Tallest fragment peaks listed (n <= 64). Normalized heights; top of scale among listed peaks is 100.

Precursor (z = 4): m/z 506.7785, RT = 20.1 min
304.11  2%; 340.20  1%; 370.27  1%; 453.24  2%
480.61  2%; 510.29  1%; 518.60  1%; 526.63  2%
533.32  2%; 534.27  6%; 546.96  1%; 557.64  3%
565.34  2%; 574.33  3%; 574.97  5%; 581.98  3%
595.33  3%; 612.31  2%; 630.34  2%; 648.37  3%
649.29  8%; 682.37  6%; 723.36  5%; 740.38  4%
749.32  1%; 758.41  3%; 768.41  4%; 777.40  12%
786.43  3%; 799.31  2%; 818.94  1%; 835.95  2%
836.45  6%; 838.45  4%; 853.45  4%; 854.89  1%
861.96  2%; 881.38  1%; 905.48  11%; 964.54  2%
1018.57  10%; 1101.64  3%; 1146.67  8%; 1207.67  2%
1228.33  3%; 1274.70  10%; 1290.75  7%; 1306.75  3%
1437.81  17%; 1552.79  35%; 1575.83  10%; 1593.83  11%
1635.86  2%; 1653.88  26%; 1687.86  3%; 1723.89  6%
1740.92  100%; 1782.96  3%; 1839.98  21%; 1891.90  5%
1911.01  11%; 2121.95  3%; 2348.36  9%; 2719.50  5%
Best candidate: LAVSTDYKKLKKDRPDF - near certain
PTMs: none
Monoisotopic mass: 2023.1102 Da
Precursor error: -12.5 ppm
Intensity explained: 57%
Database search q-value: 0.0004
Species: Homo sapiens
Measured neutral mass: 2023.085 Da
Residues the ladder does not order: T5-D6, Y7-K8, R14-F17
Labelled peaks:
  534.27 y4
  649.29 y5
  777.40 y6
  905.48 y7
  453.24 y7++
  1018.57 y8
  1146.67 y9
  1437.81 y11
  1653.88 y13
  1740.92 y14
  1839.98 y15
  1911.01 y16
  768.41 y12-NH3++
  1635.86 y13-H2O
  818.94 y13-NH3++
  1723.89 y14-NH3
  861.96 y14-H2O++
  1101.64 b10-H2O
  304.11 int. STD
  370.27 int. KKL

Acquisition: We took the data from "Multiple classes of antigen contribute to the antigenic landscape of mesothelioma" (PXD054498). The origin of the sample is Homo sapiens. The study maps the HLA class I immunopeptidome of mesothelioma to find candidate vaccine antigens such as cancer-testis antigens, endogenous retrovirus peptides and modified peptides. This deposit holds four pleural effusion cell samples, one per patient with epithelioid mesothelioma, each analysed once; there is no control group. Recorded for this sample: material: pleural effusion cells; clinical group: epithelioid malignant pleural mesothelioma; extract: HLA class I peptides (W6/32 immunoprecipitation). Digestion enzyme: none used. Acquisition was done on Bruker Daltonics timsTOF series.